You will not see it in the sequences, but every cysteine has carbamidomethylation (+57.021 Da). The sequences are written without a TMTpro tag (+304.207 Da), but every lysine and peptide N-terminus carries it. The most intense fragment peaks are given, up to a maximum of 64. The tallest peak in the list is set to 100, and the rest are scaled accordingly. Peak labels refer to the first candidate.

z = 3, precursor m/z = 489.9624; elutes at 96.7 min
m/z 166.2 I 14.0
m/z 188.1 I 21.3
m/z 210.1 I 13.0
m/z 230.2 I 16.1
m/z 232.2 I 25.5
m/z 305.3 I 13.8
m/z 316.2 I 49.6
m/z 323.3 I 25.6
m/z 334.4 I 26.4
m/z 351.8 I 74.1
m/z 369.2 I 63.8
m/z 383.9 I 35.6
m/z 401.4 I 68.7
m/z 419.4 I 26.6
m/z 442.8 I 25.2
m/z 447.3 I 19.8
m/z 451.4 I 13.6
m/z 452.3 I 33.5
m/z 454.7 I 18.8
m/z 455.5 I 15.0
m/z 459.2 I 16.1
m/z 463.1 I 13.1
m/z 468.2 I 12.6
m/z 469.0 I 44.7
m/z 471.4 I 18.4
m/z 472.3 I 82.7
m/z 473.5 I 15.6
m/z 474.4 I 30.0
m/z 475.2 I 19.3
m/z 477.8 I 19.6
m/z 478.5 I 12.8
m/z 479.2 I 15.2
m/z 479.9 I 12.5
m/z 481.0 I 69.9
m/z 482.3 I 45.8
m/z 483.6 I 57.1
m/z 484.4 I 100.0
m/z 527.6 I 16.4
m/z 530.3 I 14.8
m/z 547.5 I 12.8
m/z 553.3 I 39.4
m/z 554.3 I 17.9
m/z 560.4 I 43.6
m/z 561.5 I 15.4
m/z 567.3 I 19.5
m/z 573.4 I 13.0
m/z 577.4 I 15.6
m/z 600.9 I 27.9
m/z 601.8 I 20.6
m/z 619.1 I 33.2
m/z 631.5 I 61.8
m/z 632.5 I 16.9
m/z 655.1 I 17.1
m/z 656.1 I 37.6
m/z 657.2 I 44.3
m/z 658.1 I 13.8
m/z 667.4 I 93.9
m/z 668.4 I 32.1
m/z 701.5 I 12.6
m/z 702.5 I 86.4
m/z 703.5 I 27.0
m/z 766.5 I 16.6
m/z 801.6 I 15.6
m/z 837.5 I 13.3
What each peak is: 232.2 y2+ | 369.2 y3+ | 482.3 y4+ | 553.3 y5+ | 667.4 y6+ | 334.4 y6++ | 766.5 y7+ | 383.9 y7++ | 837.5 y8+ | 419.4 y8++ | 454.7 y9++ | 447.3 b2+ | 560.4 b3+ | 631.5 b4+ | 702.5 b5+ | 801.6 b6+ | 401.4 b6++ | 619.1 b10++ | 554.3 y5+ isotope | 561.5 b3+ isotope | 632.5 b4+ isotope | 668.4 y6+ isotope | 703.5 b5+ isotope
ID: AAIAAVNALHGR (prob. 0.99)
Modified residues: only the fixed ones
Theoretical neutral mass: 1466.8642 Da
Explained intensity: 43%
Bond coverage: 9 of 11
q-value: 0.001
Protein match: RNA-binding protein 39 (RBM39, Q14498)
Residues: 483-494
Species: Homo sapiens
Precursor neutral mass: 1466.865 Da
Specificity: one end was not made by the enzyme

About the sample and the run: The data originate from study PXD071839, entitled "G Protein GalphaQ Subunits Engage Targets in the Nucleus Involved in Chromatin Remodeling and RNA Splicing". The sample is from Homo sapiens. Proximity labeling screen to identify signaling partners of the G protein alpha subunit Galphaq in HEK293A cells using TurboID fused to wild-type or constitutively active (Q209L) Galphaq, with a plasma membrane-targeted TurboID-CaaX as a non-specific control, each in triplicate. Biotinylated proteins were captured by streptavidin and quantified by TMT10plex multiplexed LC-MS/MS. Conditions of this sample: strain: HEK293A; material: cells; extract: streptavidin pulldown of biotinylated proteins; multiplexed conditions: Galphaq(Q209L)-TurboID, Galphaq(wild type)-TurboID, TurboID-CaaX control. Proteins were digested with trypsin. Fragmentation was carried out by CID, with Orbitrap Fusion as the instrument. The fragment scans are low resolution (about ±0.5 m/z).